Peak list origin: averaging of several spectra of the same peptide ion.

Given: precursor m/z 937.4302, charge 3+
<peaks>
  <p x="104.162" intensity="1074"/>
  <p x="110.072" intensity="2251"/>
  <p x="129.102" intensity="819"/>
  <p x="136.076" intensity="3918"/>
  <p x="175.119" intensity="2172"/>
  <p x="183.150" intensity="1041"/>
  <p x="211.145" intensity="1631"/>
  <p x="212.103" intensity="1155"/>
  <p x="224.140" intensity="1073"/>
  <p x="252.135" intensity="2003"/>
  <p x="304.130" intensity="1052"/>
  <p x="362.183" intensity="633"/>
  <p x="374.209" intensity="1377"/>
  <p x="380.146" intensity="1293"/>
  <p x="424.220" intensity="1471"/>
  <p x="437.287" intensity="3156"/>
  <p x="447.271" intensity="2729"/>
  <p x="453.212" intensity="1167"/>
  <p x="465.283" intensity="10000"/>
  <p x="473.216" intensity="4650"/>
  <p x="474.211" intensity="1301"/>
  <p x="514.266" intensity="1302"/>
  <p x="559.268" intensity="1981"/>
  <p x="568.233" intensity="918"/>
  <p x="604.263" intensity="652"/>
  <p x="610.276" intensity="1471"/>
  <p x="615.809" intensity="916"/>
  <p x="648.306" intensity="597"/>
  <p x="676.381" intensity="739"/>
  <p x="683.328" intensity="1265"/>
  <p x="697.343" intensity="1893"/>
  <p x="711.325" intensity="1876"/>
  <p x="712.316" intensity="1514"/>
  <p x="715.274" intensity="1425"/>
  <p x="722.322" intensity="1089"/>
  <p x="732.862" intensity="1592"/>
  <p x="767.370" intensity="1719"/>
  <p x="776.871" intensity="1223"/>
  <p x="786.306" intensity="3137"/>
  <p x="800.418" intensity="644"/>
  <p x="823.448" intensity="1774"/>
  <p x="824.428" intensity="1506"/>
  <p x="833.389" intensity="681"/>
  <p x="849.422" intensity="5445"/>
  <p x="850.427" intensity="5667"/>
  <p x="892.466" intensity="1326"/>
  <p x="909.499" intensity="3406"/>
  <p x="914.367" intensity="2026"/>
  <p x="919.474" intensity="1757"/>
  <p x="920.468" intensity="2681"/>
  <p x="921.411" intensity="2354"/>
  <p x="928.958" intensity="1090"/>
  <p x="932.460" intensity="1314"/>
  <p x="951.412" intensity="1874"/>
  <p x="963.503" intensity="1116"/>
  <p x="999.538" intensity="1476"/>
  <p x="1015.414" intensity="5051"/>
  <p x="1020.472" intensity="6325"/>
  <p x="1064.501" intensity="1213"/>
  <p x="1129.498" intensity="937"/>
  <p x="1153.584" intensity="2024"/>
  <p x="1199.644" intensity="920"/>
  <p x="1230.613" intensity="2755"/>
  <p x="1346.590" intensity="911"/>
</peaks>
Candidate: SENAYRAEVPLYASMLTQAM[Oxidation]DYDR (99%)
Modifications: oxidation on M20
Elemental formula: C120H184N32O42S2
Intensity explained: 36%
Cleavages seen: 13 of 23
Residues the ladder does not order: S1-E8, S14-L16, Y22-D23
Assignments: 1020.472 = b(9)+ | 1015.414 = y(8)+ | 136.076 = immonium Y | 786.306 = y(6)+ | 1230.613 = b(11)+ | 921.411 = b(8)+ | 175.119 = y(1)+ | 914.367 = y(7)+ | 559.268 = b(10)++ | 697.343 = b(12)++ | 951.412 = y(8)-CH4SO+ | 767.370 = b(14)-H2O++ | 732.862 = b(13)++ | 715.274 = y(5)+ | 374.209 = PLY internal | 1064.501 = y(9)-CH4SO+ | 453.212 = y(3)+ | 568.233 = y(4)+ | 615.809 = b(11)++ | 1346.590 = y(11)+ | 833.389 = b(15)-NH3++

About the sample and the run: The sample under study is from Escherichia coli. Spectra were acquired by HCD fragmentation.